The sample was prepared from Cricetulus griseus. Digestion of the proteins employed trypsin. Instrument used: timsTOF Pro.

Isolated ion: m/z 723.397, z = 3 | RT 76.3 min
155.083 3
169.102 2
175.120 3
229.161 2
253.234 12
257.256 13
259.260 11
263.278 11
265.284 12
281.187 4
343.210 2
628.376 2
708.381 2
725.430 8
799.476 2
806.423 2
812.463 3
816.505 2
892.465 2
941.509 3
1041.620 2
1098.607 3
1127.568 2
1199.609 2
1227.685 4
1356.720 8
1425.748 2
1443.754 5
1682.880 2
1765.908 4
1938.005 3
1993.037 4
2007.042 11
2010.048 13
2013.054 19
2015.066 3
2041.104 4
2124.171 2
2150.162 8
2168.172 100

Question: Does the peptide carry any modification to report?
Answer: Yes, report a TMTpro tag on the N-terminus.

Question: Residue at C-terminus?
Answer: R (arginine).

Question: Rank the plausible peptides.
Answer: [+304.2071]-RGLGAGPGAGEESPAATLPR (near certain, 99%)

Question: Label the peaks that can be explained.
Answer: [(175.12, "y1"), (628.38, "y6"), (725.43, "y7"), (799.48, "b6-NH3"), (806.42, "b15^2+"), (812.46, "y8"), (816.51, "b6"), (892.47, "b17^2+"), (941.51, "y9"), (1041.62, "b9"), (1127.57, "y11"), (1227.69, "b11"), (1356.72, "b12"), (1425.75, "b13-H2O"), (1443.75, "b13"), (1682.88, "b16"), (1765.91, "b17-H2O"), (2168.17, "prec")]

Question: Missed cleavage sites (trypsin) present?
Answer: The sequence shows 1: after R1.

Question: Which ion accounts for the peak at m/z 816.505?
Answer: m/z 816.505 is assigned as b6, that is, the first 6 residues (RGLGAG), charge 1+.

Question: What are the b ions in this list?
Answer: b6, b9, b11, b12, b13, b15, b16 and b17.